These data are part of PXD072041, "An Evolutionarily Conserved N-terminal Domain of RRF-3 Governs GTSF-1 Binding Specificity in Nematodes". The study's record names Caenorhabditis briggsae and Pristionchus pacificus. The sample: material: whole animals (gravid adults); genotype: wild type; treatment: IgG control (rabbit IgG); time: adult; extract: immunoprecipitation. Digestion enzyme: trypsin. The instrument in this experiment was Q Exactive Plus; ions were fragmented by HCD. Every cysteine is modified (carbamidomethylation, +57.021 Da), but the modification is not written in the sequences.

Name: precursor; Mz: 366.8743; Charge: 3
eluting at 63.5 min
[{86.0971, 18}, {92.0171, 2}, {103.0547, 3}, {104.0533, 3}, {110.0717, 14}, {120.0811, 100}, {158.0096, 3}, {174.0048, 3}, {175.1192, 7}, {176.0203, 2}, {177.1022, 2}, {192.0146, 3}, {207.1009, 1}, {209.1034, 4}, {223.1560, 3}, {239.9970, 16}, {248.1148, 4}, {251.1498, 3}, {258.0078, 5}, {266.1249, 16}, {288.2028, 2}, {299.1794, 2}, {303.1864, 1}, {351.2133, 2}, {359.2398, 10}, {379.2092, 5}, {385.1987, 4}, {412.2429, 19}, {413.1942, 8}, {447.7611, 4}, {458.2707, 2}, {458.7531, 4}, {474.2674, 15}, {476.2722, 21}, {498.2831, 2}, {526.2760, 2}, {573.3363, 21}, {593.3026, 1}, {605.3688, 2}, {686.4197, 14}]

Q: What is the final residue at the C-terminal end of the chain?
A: R, arginine.

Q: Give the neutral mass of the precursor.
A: 1097.601 Da, found by subtracting 1.00728 from the m/z and multiplying the difference by 3.

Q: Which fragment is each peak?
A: 120.0811 is imm(F), 573.3363 is y5, 476.2722 is y9(2+), 412.2429 is y7(2+), 86.0971 is imm(L/I), 266.1249 is int(GAH), 474.2674 is y4, 686.4197 is y6, 110.0717 is imm(H), 359.2398 is y3, 413.1942 is b4, 175.1192 is y1, 379.2092 is int(GAHI), 385.1987 is a4, 209.1034 is int(AH), 447.7611 is y8(2+), 223.1560 is int(HI-28), 251.1498 is int(HI), 526.2760 is b5, 177.1022 is a2, 288.2028 is y2, 498.2831 is a5, 207.1009 is b4(2+)

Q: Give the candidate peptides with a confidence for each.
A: FGAHIVDALR
Confidence in the match: almost certain
Not ruled out: none close

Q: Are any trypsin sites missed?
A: No missed sites.

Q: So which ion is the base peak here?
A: The peak at m/z 120.0811 is the ion imm(F), which here means the immonium ion of phenylalanine.

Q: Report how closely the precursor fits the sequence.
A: Compared with the calculated m/z (366.8733), the error amounts to +2.6 ppm.

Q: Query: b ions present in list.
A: b4 and b5.